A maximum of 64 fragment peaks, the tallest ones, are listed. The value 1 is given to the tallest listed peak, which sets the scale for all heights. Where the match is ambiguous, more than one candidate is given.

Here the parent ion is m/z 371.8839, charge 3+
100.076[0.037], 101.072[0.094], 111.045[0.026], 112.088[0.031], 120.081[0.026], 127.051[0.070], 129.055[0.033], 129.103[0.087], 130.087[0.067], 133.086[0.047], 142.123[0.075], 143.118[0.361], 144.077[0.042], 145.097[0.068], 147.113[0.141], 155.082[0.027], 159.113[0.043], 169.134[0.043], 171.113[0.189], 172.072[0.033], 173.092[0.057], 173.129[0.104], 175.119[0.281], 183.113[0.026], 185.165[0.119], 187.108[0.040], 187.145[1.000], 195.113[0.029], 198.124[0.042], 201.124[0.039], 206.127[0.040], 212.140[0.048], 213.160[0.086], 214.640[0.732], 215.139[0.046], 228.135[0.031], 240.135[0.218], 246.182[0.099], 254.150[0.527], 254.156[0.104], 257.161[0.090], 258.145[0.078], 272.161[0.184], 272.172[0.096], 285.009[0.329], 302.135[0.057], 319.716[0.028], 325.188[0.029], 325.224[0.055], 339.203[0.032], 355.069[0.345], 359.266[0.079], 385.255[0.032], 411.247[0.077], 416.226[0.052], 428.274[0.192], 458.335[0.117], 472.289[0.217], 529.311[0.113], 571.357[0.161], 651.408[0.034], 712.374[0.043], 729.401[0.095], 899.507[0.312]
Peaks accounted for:
- y1 +R, 175.119
- y3 +PR, 428.274
- y3^2, 214.640
- y6 +SVD, 729.401
- y8 +GI, 899.507
- b2 +TI, 215.139
- b3 +G, 272.161
- y3-NH3, 411.247
- y3-NH3^2, 206.127
- y6-NH3, 712.374
- b3-H2O, 254.150
- a2, 187.145
- internal IG-CO, 143.118
- internal SV-CO, 159.113
- internal IG, 171.113
- internal IS-CO, 173.129
- internal IS-H2O, 183.113
- internal SV, 187.108
- internal IS, 201.124
- internal GIS-H2O, 240.135
- internal GIS, 258.145
- internal SVD, 302.135
- immonium R-NH3, 112.088
Peptide: TIGISVDPRR, probability 0.98
Modified residues: none
Molecular formula: C47H84N16O15
Monoisotopic mass: 1112.6302 Da
Mass error: -0.3 ppm
Intensity explained: 59%
Bonds covered: 5 of 9
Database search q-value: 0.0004
From protein: Large ribosomal subunit protein eL13 (Rpl13, P47963)
Species: Mus musculus
Residues whose order the peaks leave open: T1-I2, S5-D7, P8-R9

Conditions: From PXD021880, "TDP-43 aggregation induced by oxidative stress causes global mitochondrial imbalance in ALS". The sample material stems from Mus musculus. The peptides result from digestion with trypsin. The mass spectrometer was Q Exactive HF. The software merged each recognised isotope cluster into one peak at charge 1.